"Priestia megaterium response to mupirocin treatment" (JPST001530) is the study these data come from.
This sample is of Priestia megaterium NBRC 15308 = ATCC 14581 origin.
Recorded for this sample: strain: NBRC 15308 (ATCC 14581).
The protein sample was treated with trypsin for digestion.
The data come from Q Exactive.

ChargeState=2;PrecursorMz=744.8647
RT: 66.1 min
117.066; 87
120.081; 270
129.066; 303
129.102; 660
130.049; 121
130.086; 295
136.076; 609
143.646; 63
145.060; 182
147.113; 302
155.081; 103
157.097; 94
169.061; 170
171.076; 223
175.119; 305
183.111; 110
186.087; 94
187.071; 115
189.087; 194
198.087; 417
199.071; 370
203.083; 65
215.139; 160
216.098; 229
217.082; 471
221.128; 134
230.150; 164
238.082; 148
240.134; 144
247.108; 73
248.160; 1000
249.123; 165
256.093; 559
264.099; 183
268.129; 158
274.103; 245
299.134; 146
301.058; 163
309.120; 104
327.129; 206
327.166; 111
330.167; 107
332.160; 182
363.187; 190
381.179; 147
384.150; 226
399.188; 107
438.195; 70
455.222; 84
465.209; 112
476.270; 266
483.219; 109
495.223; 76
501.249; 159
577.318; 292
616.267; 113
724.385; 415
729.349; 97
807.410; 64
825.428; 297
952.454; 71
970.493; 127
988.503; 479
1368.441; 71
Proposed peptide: AGSEGVYTFTLDTK
ID confidence: confident
Elemental formula: C66H101N15O24 | Calculated monoisotopic mass: 1487.7144 Da | Mass error: +0.3 ppm | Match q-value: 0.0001 | Organism: Priestia megaterium | Neutral mass: 1487.715 Da | Order not shown by the fragments: A1-G2, E4-V6
Matched peaks:
internal GS-CO: 117.066
Imm-F: 120.081
b2: 129.066
y1-H2O: 129.102
y1-NH3: 130.086
Imm-Y: 136.076
internal GS: 145.060
y1: 147.113
internal GV: 157.097
internal EG-H2O: 169.061
internal EG: 187.071
internal SE-CO: 189.087
b3-H2O: 198.087
internal SE-H2O: 199.071
internal TL: 215.139
b3: 216.098
internal SE: 217.082
internal TF-CO: 221.128
y2-H2O: 230.150
y2: 248.160
internal TF: 249.123
internal GSE-H2O: 256.093
internal GSE: 274.103
b4-H2O: 327.129
internal TLD: 330.167
y3: 363.187
b5-H2O: 384.150
y4: 476.270
b6-H2O: 483.219
y5: 577.318
y6: 724.385
y7: 825.428
y8-H2O: 970.493
y8: 988.503